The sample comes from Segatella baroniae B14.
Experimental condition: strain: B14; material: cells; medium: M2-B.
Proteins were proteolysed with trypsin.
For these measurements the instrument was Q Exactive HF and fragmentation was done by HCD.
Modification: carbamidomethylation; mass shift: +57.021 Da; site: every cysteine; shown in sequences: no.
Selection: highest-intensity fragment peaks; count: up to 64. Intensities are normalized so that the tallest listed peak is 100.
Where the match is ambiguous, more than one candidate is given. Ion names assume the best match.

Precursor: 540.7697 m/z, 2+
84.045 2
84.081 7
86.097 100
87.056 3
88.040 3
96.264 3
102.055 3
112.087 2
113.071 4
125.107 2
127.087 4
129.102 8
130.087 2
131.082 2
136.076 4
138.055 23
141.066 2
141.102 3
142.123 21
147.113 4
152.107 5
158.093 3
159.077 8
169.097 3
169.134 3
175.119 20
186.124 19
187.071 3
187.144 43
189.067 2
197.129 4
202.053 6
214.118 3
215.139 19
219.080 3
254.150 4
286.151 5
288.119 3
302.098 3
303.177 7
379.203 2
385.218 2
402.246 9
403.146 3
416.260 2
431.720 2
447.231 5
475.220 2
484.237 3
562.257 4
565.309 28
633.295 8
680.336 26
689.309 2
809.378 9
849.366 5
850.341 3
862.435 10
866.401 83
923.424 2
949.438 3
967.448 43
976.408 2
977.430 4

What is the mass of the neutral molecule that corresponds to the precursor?
1079.525 Da, found by subtracting 1.00728 from the m/z and multiplying the difference by 2.

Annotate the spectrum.
y1 +R at 175.119 | y2 +Q at 303.177 | y3 +V at 402.246 | y4 +Y at 565.309 | y5 +D at 680.336 | y6 +E at 809.378 | y7 +G at 866.401 | y8 +T at 967.448 | b2 +IT at 215.139 | y1-NH3 at 158.093 | y2-NH3 at 286.151 | y3-NH3 at 385.218 | y7-NH3 at 849.366 | y8-H2O at 949.438 | y8-H2O++ at 475.220 | b2-H2O at 197.129 | b3-H2O at 254.150 | a2 at 187.144 | internal-TG-CO at 131.082 | internal-TG-H2O at 141.066 | internal-TG at 159.077 | internal-GE at 187.071 | internal-TGE at 288.119 | internal-GED at 302.098 | internal-TGED at 403.146 | imm. E-H2O at 84.045 | imm. L/I at 86.097 | imm. D at 88.040 | imm. E at 102.055 | imm. R-NH3 at 112.087 | imm. Y at 136.076

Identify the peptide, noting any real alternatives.
1. ITGEDYVQR (99%)

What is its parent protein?
GTP cyclohydrolase 1 type 2 homolog (PBR_1898, D8DUZ2), residues 75 to 83.